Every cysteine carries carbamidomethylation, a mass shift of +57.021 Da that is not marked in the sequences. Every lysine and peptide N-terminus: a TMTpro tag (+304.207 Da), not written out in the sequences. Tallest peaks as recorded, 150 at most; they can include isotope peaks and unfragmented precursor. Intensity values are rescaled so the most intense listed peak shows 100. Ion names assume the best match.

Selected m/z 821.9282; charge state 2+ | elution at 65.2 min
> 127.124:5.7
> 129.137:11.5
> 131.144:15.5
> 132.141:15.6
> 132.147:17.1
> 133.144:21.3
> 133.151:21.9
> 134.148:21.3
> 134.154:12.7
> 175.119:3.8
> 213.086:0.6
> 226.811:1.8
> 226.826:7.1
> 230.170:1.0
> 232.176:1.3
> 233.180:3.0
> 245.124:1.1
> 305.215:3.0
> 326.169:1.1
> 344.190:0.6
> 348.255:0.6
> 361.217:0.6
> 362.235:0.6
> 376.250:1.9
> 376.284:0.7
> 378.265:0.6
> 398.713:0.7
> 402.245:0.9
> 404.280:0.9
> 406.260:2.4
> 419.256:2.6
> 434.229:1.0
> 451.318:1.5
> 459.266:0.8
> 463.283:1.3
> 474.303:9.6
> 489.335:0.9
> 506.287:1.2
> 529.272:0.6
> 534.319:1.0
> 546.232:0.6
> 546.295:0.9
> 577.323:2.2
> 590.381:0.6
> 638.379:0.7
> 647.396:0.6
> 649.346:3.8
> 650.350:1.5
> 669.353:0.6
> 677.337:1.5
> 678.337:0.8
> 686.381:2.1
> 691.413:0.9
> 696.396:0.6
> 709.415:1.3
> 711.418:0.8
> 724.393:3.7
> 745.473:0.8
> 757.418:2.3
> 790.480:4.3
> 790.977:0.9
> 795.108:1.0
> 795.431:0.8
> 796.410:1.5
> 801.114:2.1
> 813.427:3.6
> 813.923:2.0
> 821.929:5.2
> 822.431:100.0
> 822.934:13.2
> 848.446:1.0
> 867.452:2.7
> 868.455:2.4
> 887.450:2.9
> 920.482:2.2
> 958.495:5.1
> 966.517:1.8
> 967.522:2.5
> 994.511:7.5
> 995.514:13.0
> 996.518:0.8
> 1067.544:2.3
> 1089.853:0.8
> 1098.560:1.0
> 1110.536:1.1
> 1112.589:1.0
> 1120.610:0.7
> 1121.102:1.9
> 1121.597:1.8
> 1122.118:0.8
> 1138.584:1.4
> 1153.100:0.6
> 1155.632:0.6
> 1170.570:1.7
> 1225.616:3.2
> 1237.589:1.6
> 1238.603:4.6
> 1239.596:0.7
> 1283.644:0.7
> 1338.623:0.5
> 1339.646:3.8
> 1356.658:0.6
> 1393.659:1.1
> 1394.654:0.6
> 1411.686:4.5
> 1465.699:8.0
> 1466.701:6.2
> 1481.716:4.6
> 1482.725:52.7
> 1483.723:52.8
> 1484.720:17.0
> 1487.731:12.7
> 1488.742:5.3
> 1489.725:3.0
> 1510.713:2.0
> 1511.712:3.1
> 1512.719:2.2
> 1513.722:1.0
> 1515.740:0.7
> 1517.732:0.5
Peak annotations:
175.119  y1
402.245  y4
459.266  y5
546.295  y6
677.337  y7
994.511  y10
1237.589  y13
406.260  b1
463.283  b2
534.319  b3
649.346  b4
796.410  b5
867.452  b6
966.517  b7
529.272  y6-17
378.265  a1
821.929  prec^2+
305.215  whole tag
127.124  reporter
129.137  reporter
131.144  reporter
132.141  reporter
132.147  reporter
133.144  reporter
133.151  reporter
134.148  reporter
134.154  reporter
650.350  b4 iso1
678.337  y7 iso1
868.455  b6 iso1
Best hit: TGADFAVMSGGGIR
P(correct): 0.90
Could also be: none close
Modifications: only the fixed ones | Formula: C64[13C]7H116N18[15N]2O22S | Calculated mass: 1641.8469 Da | Mass error: -3.1 ppm | Share of listed intensity explained: 31% | Bonds covered: 11 of 13 | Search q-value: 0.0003

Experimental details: Proteolysis: trypsin. Analysis was carried out on Orbitrap Fusion Lumos.